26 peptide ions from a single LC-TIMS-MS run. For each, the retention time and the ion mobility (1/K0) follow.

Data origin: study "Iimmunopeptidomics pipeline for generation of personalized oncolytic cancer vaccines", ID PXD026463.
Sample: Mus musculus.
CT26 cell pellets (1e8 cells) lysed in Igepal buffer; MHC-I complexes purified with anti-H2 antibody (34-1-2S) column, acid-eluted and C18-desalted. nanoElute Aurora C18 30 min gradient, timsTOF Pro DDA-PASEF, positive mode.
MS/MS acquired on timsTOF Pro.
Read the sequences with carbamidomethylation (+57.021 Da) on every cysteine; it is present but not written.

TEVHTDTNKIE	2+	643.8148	9.5	0.957
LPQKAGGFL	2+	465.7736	16.7	0.825
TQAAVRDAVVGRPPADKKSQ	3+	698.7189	9.6	0.939
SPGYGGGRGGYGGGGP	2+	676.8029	10.7	0.959
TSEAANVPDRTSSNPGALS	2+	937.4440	13.6	1.140
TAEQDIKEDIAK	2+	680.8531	12.5	1.026
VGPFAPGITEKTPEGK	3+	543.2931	15.7	0.840
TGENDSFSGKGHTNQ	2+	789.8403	3.2	1.038
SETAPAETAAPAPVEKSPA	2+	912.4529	14.0	1.152
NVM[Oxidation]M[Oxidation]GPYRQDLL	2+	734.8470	17.6	1.024
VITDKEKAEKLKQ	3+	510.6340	10.5	0.815
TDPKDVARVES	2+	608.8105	10.7	0.930
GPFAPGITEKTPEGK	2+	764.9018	15.8	1.104
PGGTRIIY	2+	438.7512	15.0	0.792
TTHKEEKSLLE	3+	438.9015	3.2	0.794
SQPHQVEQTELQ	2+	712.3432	11.1	1.028
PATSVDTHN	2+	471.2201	8.9	0.814
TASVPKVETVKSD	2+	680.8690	11.4	1.010
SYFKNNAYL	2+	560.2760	17.4	0.934
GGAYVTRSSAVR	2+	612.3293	10.0	0.967
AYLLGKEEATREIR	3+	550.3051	13.6	0.910
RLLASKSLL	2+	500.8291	16.4	0.897
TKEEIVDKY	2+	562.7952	10.5	0.896
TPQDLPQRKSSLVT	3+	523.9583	12.3	0.832
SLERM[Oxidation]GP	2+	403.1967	7.3	0.767
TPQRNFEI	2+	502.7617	14.5	0.843